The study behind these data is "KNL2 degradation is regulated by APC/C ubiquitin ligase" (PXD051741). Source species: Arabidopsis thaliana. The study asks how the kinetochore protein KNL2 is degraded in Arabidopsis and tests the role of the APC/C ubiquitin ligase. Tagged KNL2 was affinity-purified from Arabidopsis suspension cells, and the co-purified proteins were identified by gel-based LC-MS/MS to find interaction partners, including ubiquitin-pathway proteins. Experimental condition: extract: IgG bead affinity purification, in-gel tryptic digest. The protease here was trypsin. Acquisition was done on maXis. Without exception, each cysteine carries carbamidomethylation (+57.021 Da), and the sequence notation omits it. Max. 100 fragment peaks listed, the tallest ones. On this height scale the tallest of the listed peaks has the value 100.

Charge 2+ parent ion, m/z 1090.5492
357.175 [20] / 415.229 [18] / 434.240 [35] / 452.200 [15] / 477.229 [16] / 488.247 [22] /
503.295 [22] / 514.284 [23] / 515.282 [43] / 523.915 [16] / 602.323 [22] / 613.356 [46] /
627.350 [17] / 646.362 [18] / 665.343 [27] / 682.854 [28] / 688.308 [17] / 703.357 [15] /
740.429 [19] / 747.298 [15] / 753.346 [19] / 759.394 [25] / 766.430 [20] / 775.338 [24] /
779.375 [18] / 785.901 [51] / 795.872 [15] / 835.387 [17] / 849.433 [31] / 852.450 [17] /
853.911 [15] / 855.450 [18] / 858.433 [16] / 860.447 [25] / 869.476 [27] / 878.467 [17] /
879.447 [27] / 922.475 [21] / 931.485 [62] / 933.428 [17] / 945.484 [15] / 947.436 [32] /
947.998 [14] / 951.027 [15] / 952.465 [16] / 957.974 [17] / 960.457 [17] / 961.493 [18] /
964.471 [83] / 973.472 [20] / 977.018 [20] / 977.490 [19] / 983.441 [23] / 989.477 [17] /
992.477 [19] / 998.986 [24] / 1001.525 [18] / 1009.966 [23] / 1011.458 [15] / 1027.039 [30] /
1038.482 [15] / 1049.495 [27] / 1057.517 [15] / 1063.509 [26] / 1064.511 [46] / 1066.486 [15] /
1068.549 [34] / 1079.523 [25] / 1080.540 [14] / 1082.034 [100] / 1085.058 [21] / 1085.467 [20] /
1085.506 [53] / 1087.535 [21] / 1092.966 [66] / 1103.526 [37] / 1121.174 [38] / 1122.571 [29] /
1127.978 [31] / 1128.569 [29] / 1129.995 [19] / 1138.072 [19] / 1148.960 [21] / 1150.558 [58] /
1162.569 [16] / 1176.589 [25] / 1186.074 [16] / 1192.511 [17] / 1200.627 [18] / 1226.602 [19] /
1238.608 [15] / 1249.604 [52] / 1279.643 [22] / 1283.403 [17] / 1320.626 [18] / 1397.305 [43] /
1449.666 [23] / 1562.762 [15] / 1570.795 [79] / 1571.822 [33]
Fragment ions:
627.350,y5-H2O
759.394,y6
860.447,y7
931.485,y8
960.457,y17++
1079.523,b9
1082.034,prec-NH3++
1150.558,b10
1249.604,b11
1320.626,b12
Call: FLGDEEQFLAVATNLEEVR
How sure: probable, 85%
Chemical formula: C97H150N24O33
Monoisotopic mass: 2179.0797 Da
Matched intensity: 15%
Bonds covered: 6 of 18
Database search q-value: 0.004